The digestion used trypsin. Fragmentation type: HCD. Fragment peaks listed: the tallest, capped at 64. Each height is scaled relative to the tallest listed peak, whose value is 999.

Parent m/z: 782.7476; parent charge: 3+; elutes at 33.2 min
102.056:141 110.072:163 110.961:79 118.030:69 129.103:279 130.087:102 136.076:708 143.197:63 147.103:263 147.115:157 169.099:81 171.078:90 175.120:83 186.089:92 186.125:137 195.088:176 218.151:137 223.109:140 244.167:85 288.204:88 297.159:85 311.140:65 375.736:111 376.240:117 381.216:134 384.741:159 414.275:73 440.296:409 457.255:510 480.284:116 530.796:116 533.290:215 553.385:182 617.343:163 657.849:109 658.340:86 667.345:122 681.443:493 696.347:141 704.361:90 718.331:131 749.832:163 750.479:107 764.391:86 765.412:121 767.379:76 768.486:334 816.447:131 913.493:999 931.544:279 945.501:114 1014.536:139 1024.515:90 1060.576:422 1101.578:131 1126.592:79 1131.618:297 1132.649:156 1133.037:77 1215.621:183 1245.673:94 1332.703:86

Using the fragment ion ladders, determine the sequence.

Precursor m/z = 782.7476, charge = 3+, neutral mass = 2345.221 Da.

y series (read from the C-terminus; start 19.018, water plus a proton):
y1 147.115: +128.097 = K
y2 218.151: +71.036 = A
y3 381.216: +163.065 = Y
y4 480.284: +99.068 = V
y5 617.343: +137.059 = H
y7 816.447: +199.104 = a mass that would fit A + Q
y8 913.493: +97.046 = P
y9 1014.536: +101.043 = T
y10 1101.578: +87.042 = S
y11 1215.621: +114.043 = N
From the last y ion to the whole peptide (MH+): 1130.61 = an unresolved gap

With a proton (1.007) as the starting point, the b ladder from the N-terminus reads:
b(n) 440.296: +439.289 = an unresolved gap
b(n) 553.385: +113.089 = L/I
b(n) 681.443: +128.058 = Q
b(n) 768.486: +87.043 = S
b(n) 931.544: +163.058 = Y
b(n) 1060.576: +129.032 = E
b(n) 1131.618: +71.042 = A
b(n) 1245.673: +114.055 = N
b(n) 1332.703: +87.030 = S

Result: (439.289 Da)LQSYEANSTP(199.104 Da)HVYAK, incomplete where a mass is shown. L is written for L/I.

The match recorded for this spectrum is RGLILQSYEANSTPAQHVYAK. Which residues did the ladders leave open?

The gap of 439.289 is RGLI, calculated 439.291.
The gap of 199.104 is AQ, calculated 199.096.
Peptide mass: 2345.213 Da (calculated).

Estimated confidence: 99%
Matched peaks:
102.056	immonium E
110.072	immonium H
129.103	y1-H2O
130.087	y1-NH3
136.076	immonium Y
147.115	y1
169.099	internal PA
186.089	internal AN
218.151	y2
297.159	internal PAQ
375.736	b7-H2O++
381.216	y3
384.741	b7++
440.296	b4
457.255	y8++
480.284	y4
530.796	b9++
533.290	internal PAQHV
553.385	b5
617.343	y5
657.849	b12-H2O++
658.340	b12-NH3++
681.443	b6
696.347	internal PAQHVY
750.479	b7-H2O
768.486	b7
816.447	y7
913.493	y8
931.544	b8
1014.536	y9
1060.576	b9
1101.578	y10
1131.618	b10
1215.621	y11
1245.673	b11
1332.703	b12